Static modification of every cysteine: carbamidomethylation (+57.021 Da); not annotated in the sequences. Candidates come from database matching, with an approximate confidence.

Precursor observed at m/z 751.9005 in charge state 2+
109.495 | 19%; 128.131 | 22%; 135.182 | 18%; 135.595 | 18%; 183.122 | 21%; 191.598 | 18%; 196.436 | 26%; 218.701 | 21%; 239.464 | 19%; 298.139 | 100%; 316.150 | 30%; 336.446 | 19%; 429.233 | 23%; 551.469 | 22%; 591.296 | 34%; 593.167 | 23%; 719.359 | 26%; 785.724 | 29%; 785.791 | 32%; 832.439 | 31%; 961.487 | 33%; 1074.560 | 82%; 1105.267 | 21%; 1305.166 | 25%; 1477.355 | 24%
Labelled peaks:
298.139 b3-H2O
1074.560 y9
591.296 y5
961.487 y8
832.439 y7
316.150 b3
719.359 y6
429.233 b4
First choice: DSLIIELQDSIEK (prob. 0.99)
Mods: none; Elemental formula: C65H111N15O25; Mass error: -0.7 ppm; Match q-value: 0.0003; Protein match: Envoplakin-like (LOC115575925, A0A671U1Y1); Taxon: Sparus aurata; Measured neutral mass: 1501.786 Da; Order not fixed by the main ion series: D1-L3, D9-K13

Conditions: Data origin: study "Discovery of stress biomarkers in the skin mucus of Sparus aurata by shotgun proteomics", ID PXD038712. Sample species: Sparus aurata. The sample: material: skin mucus; treatment: hypoxia. The proteins were cleaved with trypsin. MS/MS acquired on Q Exactive.